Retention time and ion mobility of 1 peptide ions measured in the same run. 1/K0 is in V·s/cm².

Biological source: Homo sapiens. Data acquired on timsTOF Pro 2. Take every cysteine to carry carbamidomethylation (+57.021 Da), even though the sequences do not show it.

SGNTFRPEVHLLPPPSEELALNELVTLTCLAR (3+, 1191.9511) RT 53.4 min; 1/K0 = 1.350